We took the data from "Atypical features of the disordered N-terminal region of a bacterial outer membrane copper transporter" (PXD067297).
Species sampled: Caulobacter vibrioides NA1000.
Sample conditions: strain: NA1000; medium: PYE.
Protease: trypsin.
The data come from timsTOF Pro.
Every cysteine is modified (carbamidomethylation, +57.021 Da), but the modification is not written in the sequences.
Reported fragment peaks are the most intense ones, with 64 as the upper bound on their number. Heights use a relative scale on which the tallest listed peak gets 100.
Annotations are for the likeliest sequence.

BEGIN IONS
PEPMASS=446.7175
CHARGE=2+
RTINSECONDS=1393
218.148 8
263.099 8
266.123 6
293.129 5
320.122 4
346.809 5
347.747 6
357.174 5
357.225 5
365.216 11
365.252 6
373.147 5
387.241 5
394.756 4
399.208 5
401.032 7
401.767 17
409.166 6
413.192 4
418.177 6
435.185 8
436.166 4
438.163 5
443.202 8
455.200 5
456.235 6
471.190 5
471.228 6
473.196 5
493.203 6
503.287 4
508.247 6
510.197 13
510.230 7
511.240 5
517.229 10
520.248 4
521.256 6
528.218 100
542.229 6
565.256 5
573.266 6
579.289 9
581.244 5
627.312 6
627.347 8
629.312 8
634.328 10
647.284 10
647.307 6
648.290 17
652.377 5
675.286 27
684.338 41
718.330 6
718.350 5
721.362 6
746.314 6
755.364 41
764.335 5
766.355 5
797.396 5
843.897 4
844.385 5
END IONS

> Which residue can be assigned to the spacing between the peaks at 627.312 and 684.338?
The difference is 57.026, which corresponds to glycine (G), residue mass 57.021.

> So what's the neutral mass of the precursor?
Taking the proton mass 1.00728 off the m/z and then multiplying by 2 gives 891.420 Da.

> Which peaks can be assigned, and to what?
218.148: y2 | 263.099: internal-FD | 266.123: b3 | 320.122: internal-GFD | 365.216: y3 | 413.192: b4 | 528.218: b5 | 627.312: y5 | 675.286: b6 | 684.338: y6 | 718.330: a7 | 746.314: b7 | 755.364: y7

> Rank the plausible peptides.
HAGFDFAK [99%]

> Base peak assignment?
It is b5 at m/z 528.218: the first 5 residues (HAGFD), charge 1+.